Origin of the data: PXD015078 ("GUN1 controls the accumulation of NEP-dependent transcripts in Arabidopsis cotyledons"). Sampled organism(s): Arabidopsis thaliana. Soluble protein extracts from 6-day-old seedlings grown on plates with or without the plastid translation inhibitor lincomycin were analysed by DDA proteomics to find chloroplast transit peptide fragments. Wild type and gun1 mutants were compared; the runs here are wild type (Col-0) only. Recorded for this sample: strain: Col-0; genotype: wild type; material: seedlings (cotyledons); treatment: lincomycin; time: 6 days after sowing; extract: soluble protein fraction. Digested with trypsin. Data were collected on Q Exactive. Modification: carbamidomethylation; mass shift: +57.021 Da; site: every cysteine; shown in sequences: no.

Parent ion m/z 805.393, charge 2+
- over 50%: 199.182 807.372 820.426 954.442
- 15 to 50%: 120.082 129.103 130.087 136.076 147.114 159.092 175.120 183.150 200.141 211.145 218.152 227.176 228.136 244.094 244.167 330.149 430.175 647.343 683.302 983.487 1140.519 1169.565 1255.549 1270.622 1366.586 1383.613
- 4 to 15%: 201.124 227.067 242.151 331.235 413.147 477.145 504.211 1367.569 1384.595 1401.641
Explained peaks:
y1 +K 147.11
y2 +A 218.15
y3 +I 331.24
y6 +NSD 647.34
y7 +C 807.37
y8 +F 954.44
y9 +W 1140.52
y10 +D 1255.55
y11 +Q 1383.61
b2 +LI 227.18
y1-H2O 129.10
y1-NH3 130.09
y2-H2O 200.14
y2-NH3 201.12
y11-NH3 1366.59
y11-H2O++ 683.30
a2 199.18
int IQ 242.15
int QD 244.09
int QDW 430.18
int CNSD 477.15
immonium F 120.08
immonium W 159.09
Sequence: LIQDWFCNSDIAK [99%]
Mods: only the fixed ones
Elemental formula: C72H108N18O22S
Theoretical neutral mass: 1608.7606 Da
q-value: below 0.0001